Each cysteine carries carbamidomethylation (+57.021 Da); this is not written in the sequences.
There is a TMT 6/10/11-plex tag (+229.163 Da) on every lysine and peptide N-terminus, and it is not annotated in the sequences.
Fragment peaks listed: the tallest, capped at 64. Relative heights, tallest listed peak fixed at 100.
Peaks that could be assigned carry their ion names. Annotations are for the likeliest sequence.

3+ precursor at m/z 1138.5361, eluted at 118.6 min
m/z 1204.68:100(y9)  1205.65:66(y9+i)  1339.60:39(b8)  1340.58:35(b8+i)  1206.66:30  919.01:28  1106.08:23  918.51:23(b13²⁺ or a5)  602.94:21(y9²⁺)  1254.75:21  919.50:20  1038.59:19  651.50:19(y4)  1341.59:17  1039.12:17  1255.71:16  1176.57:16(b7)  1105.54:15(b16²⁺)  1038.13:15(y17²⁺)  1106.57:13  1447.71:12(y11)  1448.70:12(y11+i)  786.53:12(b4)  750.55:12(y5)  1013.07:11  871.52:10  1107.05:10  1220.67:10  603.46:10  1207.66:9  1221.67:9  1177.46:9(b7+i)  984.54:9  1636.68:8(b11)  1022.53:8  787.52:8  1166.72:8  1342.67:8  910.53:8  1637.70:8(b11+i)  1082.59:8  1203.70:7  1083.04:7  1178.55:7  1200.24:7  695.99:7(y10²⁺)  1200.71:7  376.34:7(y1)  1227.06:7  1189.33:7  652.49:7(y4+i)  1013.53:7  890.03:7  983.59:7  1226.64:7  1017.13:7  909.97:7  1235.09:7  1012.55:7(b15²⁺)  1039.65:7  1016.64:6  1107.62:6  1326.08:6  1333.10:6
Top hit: QWEICDDYPSLQAMGWPNNEVGSMK - 0.99
Modifications: only the fixed ones | Molecular formula: C144[13C]8H227N35[15N]2O46S3 | Theoretical neutral mass: 3412.5932 Da | Intensity explained: 49% | Cleavages seen: 10 of 24 | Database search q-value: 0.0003 | Measured neutral mass: 3412.586 Da | Order taken from the database: Q1-I4, C5-D7, P9-L11, Q12-M14, P17-E20, G22-M24

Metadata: The study's record names Homo sapiens and Bos taurus. The study maps C-terminal cyclic imide post-translational modifications in proteins and tests whether the E3 ligase adaptor cereblon recognises them as degrons. Proteomes of tissues (red blood cells, bovine lens) and human cell lines were profiled by TMT-labelled quantitative proteomics to see how cereblon regulates these modifications globally. Sample details: material: eye lens; extract: tryptic peptides, high-pH reversed-phase fraction; fraction: 4. The proteins were cleaved with trypsin. Which instrument and fragmentation? Orbitrap Fusion Lumos and CID. Fragment masses are of low resolution, good to about 0.5 m/z.